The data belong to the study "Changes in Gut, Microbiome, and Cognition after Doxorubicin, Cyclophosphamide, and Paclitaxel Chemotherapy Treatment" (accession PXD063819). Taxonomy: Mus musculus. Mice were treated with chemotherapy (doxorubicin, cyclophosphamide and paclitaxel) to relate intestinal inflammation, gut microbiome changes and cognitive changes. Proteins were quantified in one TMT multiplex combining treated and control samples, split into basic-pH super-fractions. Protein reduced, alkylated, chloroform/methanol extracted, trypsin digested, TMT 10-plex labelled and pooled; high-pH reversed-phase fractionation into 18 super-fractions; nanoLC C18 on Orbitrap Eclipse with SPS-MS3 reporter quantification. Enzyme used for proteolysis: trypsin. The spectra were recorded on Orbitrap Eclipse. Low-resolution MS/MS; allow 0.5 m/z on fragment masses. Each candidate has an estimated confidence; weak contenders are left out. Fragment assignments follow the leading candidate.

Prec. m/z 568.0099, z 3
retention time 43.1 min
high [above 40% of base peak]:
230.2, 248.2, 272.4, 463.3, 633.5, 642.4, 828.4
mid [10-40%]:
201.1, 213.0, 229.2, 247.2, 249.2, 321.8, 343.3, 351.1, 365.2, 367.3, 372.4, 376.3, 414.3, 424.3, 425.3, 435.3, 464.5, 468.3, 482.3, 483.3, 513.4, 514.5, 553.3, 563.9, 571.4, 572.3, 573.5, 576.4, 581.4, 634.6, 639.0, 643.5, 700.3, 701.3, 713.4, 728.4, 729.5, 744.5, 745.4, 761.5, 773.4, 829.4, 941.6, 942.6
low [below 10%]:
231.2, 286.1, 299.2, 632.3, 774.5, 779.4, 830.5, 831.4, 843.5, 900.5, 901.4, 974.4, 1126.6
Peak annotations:
* 343.3 = b1
* 376.3 = y1
* 414.3 = b2
* 463.3 = y2
* 464.5 = y2+i
* 513.4 = b3
* 514.5 = b3+i
* 563.9 = b9²⁺
* 576.4 = y3
* 633.5 = y4
* 634.6 = y4+i
* 642.4 = b4
* 643.5 = b4+i
* 713.4 = b5
* 744.5 = y5-NH3
* 745.4 = y5-NH3+i
* 761.5 = y5
* 828.4 = b6
* 829.4 = b6+i
* 941.6 = b7
* 942.6 = b7+i
* 1126.6 = b9
Peptide matches:
1) (tmt)-IAVEADLQGLSK(tmt) (0.99)
Elemental formula: C70[13C]8H134N16[15N]2O23 | Theoretical neutral mass: 1701.0078 Da | Error: +0.0 ppm | Residues the ladder does not order: none